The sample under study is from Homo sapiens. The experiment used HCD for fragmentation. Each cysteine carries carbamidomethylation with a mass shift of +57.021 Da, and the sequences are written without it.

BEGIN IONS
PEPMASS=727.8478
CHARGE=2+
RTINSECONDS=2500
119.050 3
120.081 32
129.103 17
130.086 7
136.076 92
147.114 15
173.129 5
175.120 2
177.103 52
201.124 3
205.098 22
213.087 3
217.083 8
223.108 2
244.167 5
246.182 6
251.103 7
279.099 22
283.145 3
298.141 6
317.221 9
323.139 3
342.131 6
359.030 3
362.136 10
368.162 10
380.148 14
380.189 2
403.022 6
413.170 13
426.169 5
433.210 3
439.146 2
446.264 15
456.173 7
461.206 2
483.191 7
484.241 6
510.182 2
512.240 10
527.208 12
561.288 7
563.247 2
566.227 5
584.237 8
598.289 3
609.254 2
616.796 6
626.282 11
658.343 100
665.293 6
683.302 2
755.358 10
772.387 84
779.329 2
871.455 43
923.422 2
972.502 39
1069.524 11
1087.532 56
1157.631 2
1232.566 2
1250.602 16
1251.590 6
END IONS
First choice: GFYDTVNPDEAVK (secure, 99%)
Monoisotopic mass: 1453.6725 Da
Mass error: +5.9 ppm
Intensity explained: 89%
Bond coverage: 11 of 12
From protein: Protein phosphatase 1E (PPM1E, Q8WY54)
Protein positions: 436-448
Taxon: Homo sapiens
Residues whose order the peaks leave open: G1-F2
Interpreted peaks:
147.11	y1
246.18	y2
317.22	y3
446.26	y4
561.29	y5
658.34	y6
772.39	y7
871.46	y8
972.50	y9
1087.53	y10
1250.60	y11
205.10	b2
368.16	b3
483.19	b4
584.24	b5
683.30	b6
129.10	y1-H2O
130.09	y1-NH3
755.36	y7-NH3
1069.52	y10-H2O
616.80	y11-H2O++
566.23	b5-H2O
665.29	b6-H2O
177.10	a2
173.13	internal-TV-CO
201.12	internal-TV
213.09	internal-PD
217.08	internal-DT
251.10	internal-YD-CO
279.10	internal-YD
342.13	internal-PDE
362.14	internal-YDT-H2O
380.15	internal-YDT
413.17	internal-PDEA
426.17	internal-FYD
456.17	internal-NPDE
512.24	internal-PDEAV
120.08	imm. F
136.08	imm. Y